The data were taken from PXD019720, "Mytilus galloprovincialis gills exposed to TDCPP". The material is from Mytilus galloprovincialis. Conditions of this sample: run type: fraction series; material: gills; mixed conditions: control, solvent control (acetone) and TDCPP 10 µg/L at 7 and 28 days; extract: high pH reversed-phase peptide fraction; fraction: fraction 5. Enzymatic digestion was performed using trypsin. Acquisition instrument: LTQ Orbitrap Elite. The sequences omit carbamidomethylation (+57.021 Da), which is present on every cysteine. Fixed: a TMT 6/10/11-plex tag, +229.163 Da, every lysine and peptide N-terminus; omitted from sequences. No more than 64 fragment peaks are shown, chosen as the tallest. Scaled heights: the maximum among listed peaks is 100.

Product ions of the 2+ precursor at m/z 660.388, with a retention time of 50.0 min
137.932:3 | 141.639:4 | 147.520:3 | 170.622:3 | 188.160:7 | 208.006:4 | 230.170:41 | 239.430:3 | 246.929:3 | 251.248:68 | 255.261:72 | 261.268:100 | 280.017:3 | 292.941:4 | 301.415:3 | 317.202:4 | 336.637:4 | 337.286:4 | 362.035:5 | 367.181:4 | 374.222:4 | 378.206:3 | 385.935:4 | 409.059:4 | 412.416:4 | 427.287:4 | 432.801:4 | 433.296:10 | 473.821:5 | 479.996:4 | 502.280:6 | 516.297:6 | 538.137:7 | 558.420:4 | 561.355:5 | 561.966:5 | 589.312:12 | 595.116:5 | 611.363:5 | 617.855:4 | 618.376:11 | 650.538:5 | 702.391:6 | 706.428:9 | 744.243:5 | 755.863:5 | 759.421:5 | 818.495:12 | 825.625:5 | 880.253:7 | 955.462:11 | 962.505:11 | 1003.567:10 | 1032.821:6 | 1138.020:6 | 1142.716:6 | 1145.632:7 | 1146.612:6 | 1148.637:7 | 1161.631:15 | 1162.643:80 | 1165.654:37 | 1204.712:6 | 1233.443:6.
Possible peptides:
* SGQSLGQGK (confidence 0.90)
Modifications: only the fixed ones
Molecular formula: C50[13C]8H100N14[15N]2O18
Monoisotopic mass: 1318.7611 Da
Explained intensity: 17%
Backbone bonds with an ion: 7 of 8
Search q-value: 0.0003
Protein: LTD domain-containing protein (MGAL_10B025541, A0A8B6BUK4)
Protein positions: 746-754
Protein's organism: Mytilus galloprovincialis
Precursor neutral mass: 1318.761 Da
Assigned peaks: 433.30 is y2, 561.36 is y3, 618.38 is y4, 818.50 is y6, 1003.57 is y8, 317.20 is b1, 374.22 is b2, 502.28 is b3, 589.31 is b4, 702.39 is b5, 759.42 is b6, 230.17 is cleaved tag